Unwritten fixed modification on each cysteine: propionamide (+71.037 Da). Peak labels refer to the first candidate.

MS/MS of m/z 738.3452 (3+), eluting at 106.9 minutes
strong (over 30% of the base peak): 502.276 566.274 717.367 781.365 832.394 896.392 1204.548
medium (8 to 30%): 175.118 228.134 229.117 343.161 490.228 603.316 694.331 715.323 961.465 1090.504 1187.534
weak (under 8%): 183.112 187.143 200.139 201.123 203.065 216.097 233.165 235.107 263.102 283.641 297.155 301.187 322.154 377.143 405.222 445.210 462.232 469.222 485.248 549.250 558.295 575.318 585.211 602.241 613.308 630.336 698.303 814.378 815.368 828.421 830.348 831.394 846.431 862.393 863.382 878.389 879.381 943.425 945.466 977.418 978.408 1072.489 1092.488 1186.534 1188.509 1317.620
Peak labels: 175.118 (y1), 322.154 (y2), 469.222 (y3), 566.274 (y4), 283.641 (y4++), 694.331 (y5), 781.365 (y6), 896.392 (y7), 862.393 (y14++), 228.134 (b3), 343.161 (b4), 490.228 (b5), 603.316 (b6), 846.431 (b8), 961.465 (b9), 1090.504 (b10), 1204.548 (b11), 1317.620 (b12), 405.222 (y3-CH4SO), 502.276 (y4-CH4SO), 549.250 (y4-NH3), 630.336 (y5-CH4SO), 717.367 (y6-CH4SO), 832.394 (y7-CH4SO), 878.389 (y7-H2O), 828.421 (b8-H2O), 1072.489 (b10-H2O), 1186.534 (b11-H2O), 815.368 (b15-H2O++), 200.139 (a3), 462.232 (a5), 575.318 (a6), 201.123 (int. LD-CO), 203.065 (int. N(deam)S), 216.097 (int. SQ), 229.117 (int. LD), 235.107 (int. DF-CO), 263.102 (int. DF)
Ranking:
1. GGLDFLKDDENIN(deam)SQPFM(ox)R - 98%
Chemical formula: C95H145N25O34S | Calculated monoisotopic mass: 2212.0106 Da | Precursor error: +1.4 ppm | Intensity explained: 81% | Bond coverage: 15 of 18 | Measured neutral mass: 2212.014 Da | Residues whose order the peaks leave open: G1-L3, K7-D8

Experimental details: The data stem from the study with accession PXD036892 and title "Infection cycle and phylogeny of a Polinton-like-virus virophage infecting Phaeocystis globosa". The study isolates and characterises a virophage (PgVV-14T) that co-infects the alga Phaeocystis globosa together with the giant virus PgV-14T. Proteomics was done on purified viral particles, a virophage-only lysate, and infected versus control cells at early, middle and late infection (4, 6 and 8 h). Enzymatic digestion was performed using trypsin. Ion dissociation was performed by HCD.